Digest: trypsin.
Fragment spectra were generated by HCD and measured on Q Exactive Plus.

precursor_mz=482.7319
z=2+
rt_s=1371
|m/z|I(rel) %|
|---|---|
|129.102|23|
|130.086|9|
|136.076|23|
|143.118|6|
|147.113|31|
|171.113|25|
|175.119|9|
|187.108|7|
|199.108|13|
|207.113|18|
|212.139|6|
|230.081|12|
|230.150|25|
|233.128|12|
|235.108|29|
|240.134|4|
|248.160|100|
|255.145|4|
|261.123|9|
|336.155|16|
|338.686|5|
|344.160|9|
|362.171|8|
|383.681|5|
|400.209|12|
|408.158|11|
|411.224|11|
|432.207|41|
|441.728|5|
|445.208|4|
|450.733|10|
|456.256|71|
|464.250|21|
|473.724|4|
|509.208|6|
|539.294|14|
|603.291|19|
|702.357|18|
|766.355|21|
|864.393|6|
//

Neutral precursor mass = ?
Using (m/z − 1.00728) × 2, the mass is 963.449 Da.

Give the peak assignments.
175.12 -> y1, 456.26 -> y4, 603.29 -> y5, 766.36 -> y6, 383.68 -> y6^2, 432.21 -> y7^2, 199.11 -> b2, 362.17 -> b3, 509.21 -> b4, 255.15 -> y2-NH3, 539.29 -> y5-CH4SO, 702.36 -> y6-CH4SO, 400.21 -> y7-CH4SO^2, 344.16 -> b3-H2O, 445.21 -> b4-CH4SO, 171.11 -> a2, 450.73 -> precursor-CH4SO^2, 473.72 -> precursor-H2O^2, 408.16 -> internal PYM[Oxidation], 136.08 -> imm. Y

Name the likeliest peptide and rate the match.
TPYM[Oxidation]PSPR 0.99

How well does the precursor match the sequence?
Using the theoretical m/z of 482.7315, one obtains an error of +0.9 ppm.

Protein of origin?
C3H1-type domain-containing protein (AXG93_3217s1430, A0A176VZ11), residues 492 to 499.